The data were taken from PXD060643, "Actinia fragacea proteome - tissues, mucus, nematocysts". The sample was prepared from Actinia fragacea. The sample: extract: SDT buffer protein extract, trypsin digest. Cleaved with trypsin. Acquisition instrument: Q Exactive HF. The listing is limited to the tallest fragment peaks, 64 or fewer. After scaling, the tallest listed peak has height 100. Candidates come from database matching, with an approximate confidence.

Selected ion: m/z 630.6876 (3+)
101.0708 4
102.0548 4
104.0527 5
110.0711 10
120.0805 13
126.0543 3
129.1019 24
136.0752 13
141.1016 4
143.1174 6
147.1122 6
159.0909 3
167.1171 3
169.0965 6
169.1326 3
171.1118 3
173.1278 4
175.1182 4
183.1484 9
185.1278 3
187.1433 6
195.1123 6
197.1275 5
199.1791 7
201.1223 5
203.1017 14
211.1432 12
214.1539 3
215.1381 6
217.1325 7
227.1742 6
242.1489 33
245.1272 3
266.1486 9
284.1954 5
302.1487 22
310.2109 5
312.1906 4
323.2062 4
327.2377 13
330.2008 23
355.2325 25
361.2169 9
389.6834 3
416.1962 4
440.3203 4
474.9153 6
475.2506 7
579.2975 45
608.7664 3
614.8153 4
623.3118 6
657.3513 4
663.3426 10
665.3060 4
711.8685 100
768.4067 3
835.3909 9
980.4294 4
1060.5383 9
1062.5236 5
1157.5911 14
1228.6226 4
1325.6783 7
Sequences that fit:
1) AGIIIPPAPPKPDFDVSR - 0.99
PTMs: none
Monoisotopic mass: 1889.0411 Da
Error: -0.1 ppm
Matched intensity: 64%
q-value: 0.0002
Neutral mass: 1889.041 Da
Stretches of unproven order: A1-I3, P10-K11, P12-D13, F14-D15, V16-S17
Identified fragments:
a2 101.0708
immonium F 120.0805
int. PA-28 141.1016
int. GI-28 143.1174
int. PP-28 167.1171
int. PA 169.0965
int. GI 171.1118
y1 175.1182
int. IP-28 183.1484
int. PP 195.1123
int. II-28 199.1791
int. IP 211.1432
a3 214.1539
int. II 227.1742
b3 242.1489
int. PPA 266.1486
int. GII 284.1954
int. PPK 323.2062
a4 327.2377
b4 355.2325
y3 361.2169
y10^2+ 579.2975
y11^2+ 614.8153
y5 623.3118
y12^2+ 663.3426
y13^2+ 711.8685
y14^2+ 768.4067
y7 835.3909
y9 1060.5383
y10 1157.5911
y11 1228.6226
y12 1325.6783